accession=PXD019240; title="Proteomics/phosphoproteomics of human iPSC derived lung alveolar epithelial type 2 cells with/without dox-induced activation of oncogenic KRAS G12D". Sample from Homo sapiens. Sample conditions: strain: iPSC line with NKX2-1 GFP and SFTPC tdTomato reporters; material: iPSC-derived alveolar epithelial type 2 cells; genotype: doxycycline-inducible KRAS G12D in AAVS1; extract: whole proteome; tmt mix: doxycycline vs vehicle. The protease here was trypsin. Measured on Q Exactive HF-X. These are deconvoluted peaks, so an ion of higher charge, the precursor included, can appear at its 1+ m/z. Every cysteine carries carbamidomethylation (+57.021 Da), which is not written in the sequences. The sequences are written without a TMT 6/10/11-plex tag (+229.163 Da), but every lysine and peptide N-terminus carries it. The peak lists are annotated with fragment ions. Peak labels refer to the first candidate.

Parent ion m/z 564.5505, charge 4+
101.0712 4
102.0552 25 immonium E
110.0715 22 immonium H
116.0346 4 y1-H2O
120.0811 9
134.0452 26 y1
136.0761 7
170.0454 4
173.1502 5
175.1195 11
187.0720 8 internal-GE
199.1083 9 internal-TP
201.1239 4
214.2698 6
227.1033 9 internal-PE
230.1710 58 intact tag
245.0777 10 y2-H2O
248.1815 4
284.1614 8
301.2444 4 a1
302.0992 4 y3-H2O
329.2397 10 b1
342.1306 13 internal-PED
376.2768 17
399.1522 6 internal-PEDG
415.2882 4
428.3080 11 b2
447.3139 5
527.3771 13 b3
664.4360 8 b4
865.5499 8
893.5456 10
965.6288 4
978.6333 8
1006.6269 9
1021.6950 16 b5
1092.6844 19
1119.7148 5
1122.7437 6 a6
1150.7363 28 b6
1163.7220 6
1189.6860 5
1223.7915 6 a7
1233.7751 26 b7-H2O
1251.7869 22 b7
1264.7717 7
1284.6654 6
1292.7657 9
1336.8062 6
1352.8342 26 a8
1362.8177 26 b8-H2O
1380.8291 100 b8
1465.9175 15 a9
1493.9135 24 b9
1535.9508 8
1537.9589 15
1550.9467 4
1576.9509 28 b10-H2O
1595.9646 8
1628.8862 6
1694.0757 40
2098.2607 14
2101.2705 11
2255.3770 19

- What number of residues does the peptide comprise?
  16 residues long.

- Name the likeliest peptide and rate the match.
  VVVHKETEITPEDGED 0.99